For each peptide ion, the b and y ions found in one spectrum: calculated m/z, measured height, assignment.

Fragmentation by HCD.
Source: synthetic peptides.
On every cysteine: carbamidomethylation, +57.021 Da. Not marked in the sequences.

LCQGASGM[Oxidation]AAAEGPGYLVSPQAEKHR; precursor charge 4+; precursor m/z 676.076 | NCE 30
mz 1051.564 abund 221 <y9>,
mz 1034.439 abund 106 <b11>,
mz 963.402 abund 161 <b10>,
mz 952.496 abund 581 <y8>,
mz 940.984 abund 181 <y18 2+>,
mz 905.466 abund 391 <y17 2+>,
mz 892.365 abund 257 <b9>,
mz 869.947 abund 903 <y16 2+>,
mz 865.464 abund 385 <y7>,
mz 834.429 abund 804 <y15 2+>,
mz 821.328 abund 283 <b8>,
mz 769.907 abund 999 <y14 2+>,
mz 741.397 abund 895 <y13 2+>,
mz 692.870 abund 185 <y12 2+>,
mz 676.670 abund 781 <y19 3+>,
mz 674.293 abund 362 <b7>,
mz 582.828 abund 322 <y10 2+>,
mz 569.315 abund 69 <y4>,
mz 530.239 abund 187 <b5>,
mz 526.286 abund 179 <y9 2+>,
mz 513.607 abund 138 <y14 3+>,
mz 494.600 abund 444 <y13 3+>,
mz 476.752 abund 161 <y8 2+>,
mz 433.236 abund 178 <y7 2+>,
mz 312.178 abund 108 <y2>,
mz 274.122 abund 201 <b2>,
mz 214.122 abund 74 <y5 3+>,
mz 175.119 abund 279 <y1>

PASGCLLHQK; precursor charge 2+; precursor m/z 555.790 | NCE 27
mz 1013.520 abund 393 <y9>,
mz 964.467 abund 80 <b9>,
mz 942.483 abund 999 <y8>,
mz 855.451 abund 221 <y7>,
mz 836.408 abund 263 <b8>,
mz 798.429 abund 84 <y6>,
mz 699.349 abund 113 <b7>,
mz 638.398 abund 69 <y5>,
mz 586.265 abund 79 <b6>,
mz 525.314 abund 102 <y4>,
mz 507.263 abund 263 <y9 2+>,
mz 482.737 abund 203 <b9 2+>,
mz 473.181 abund 24 <b5>,
mz 471.745 abund 313 <y8 2+>,
mz 418.708 abund 40 <b8 2+>,
mz 412.230 abund 274 <y3>,
mz 313.151 abund 26 <b4>,
mz 275.171 abund 190 <y2>,
mz 256.129 abund 130 <b3>,
mz 169.097 abund 488 <b2>,
mz 147.113 abund 96 <y1>

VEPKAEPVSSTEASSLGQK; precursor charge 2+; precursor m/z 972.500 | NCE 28
mz 1490.733 abund 40 <y15>,
mz 1419.696 abund 64 <y14>,
mz 1290.654 abund 274 <y13>,
mz 1094.532 abund 59 <y11>,
mz 1007.500 abund 32 <y10>,
mz 922.965 abund 19 <y18 2+>,
mz 899.447 abund 11 <b18 2+>,
mz 858.444 abund 999 <y17 2+>,
mz 850.467 abund 51 <b8>,
mz 690.378 abund 18 <y7>,
mz 654.346 abund 213 <b6>,
mz 619.341 abund 18 <y6>,
mz 532.309 abund 18 <y5>,
mz 525.303 abund 79 <b5>,
mz 454.266 abund 11 <b4>,
mz 445.277 abund 16 <y4>,
mz 332.193 abund 42 <y3>,
mz 229.118 abund 22 <b2>

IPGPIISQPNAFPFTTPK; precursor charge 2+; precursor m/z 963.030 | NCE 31
mz 1714.916 abund 127 <y16>,
mz 1447.758 abund 217 <y13>,
mz 1334.674 abund 580 <y12>,
mz 1247.642 abund 121 <y11>,
mz 1235.678 abund 256 <b12>,
mz 1119.583 abund 999 <y10>,
mz 1088.610 abund 108 <b11>,
mz 1022.531 abund 50 <y9>,
mz 1017.573 abund 41 <b10>,
mz 908.488 abund 81 <y8>,
mz 906.488 abund 360 <y17 2+>,
mz 857.962 abund 37 <y16 2+>,
mz 837.451 abund 150 <y7>,
mz 806.477 abund 202 <b8>,
mz 690.382 abund 862 <y6>,
mz 678.419 abund 43 <b7>,
mz 591.386 abund 179 <b6>,
mz 478.302 abund 685 <b5>,
mz 446.261 abund 122 <y4>,
mz 365.218 abund 670 <b4>,
mz 345.213 abund 176 <y3>,
mz 268.166 abund 225 <b3>,
mz 244.166 abund 758 <y2>,
mz 211.144 abund 274 <b2>,
mz 147.113 abund 86 <y1>

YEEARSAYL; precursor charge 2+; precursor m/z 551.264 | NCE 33
mz 970.427 abund 188 <b8>,
mz 938.458 abund 432 <y8>,
mz 809.415 abund 999 <y7>,
mz 807.363 abund 411 <b7>,
mz 736.326 abund 59 <b6>,
mz 680.373 abund 292 <y6>,
mz 649.294 abund 41 <b5>,
mz 609.336 abund 64 <y5>,
mz 493.193 abund 5 <b4>,
mz 422.156 abund 23 <b3>,
mz 404.185 abund 23 <b7 2+>,
mz 368.667 abund 18 <b6 2+>,
mz 325.151 abund 6 <b5 2+>,
mz 295.165 abund 114 <y2>,
mz 293.113 abund 218 <b2>,
mz 132.102 abund 168 <y1>

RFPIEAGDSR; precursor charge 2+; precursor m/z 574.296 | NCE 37
mz 991.484 abund 62 <y9>,
mz 973.474 abund 15 <b9>,
mz 886.442 abund 359 <b8>,
mz 844.416 abund 127 <y8>,
mz 771.415 abund 25 <b7>,
mz 747.363 abund 24 <y7>,
mz 714.393 abund 16 <b6>,
mz 643.356 abund 73 <b5>,
mz 634.279 abund 39 <y6>,
mz 514.314 abund 27 <b4>,
mz 505.237 abund 61 <y5>,
mz 496.246 abund 3 <y9 2+>,
mz 487.241 abund 7 <b9 2+>,
mz 434.199 abund 9 <y4>,
mz 422.712 abund 17 <y8 2+>,
mz 401.230 abund 3 <b3>,
mz 386.211 abund 2 <b7 2+>,
mz 377.178 abund 6 <y3>,
mz 357.700 abund 3 <b6 2+>,
mz 322.182 abund 4 <b5 2+>,
mz 304.177 abund 57 <b2>,
mz 262.151 abund 999 <y2>,
mz 175.119 abund 93 <y1>

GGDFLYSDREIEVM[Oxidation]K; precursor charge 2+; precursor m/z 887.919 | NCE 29
mz 1481.691 abund 723 <b13>,
mz 1398.693 abund 70 <y11>,
mz 1382.622 abund 999 <b12>,
mz 1285.609 abund 373 <y10>,
mz 1253.580 abund 354 <b11>,
mz 1140.496 abund 234 <b10>,
mz 1122.546 abund 281 <y9>,
mz 1011.453 abund 50 <b9>,
mz 920.487 abund 207 <y7>,
mz 830.898 abund 60 <y13 2+>,
mz 773.385 abund 280 <y12 2+>,
mz 699.850 abund 82 <y11 2+>,
mz 691.815 abund 178 <b12 2+>,
mz 653.293 abund 80 <b6>,
mz 643.308 abund 216 <y10 2+>,
mz 570.751 abund 53 <b10 2+>,
mz 522.259 abund 177 <y4>,
mz 490.230 abund 297 <b5>,
mz 393.217 abund 361 <y3>,
mz 377.146 abund 262 <b4>,
mz 294.148 abund 852 <y2>,
mz 230.077 abund 260 <b3>,
mz 147.113 abund 344 <y1>

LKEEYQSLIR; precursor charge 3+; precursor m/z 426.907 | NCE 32
mz 1037.526 abund 32 <y8>,
mz 791.393 abund 16 <b6>,
mz 779.441 abund 29 <y6>,
mz 663.335 abund 48 <b5>,
mz 616.378 abund 106 <y5>,
mz 583.314 abund 60 <y9 2+>,
mz 500.271 abund 138 <b4>,
mz 488.319 abund 999 <y4>,
mz 401.287 abund 322 <y3>,
mz 371.229 abund 84 <b3>,
mz 332.171 abund 21 <b5 2+>,
mz 288.203 abund 443 <y2>,
mz 250.639 abund 19 <b4 2+>,
mz 242.186 abund 108 <b2>,
mz 201.147 abund 27 <y3 2+>,
mz 175.119 abund 451 <y1>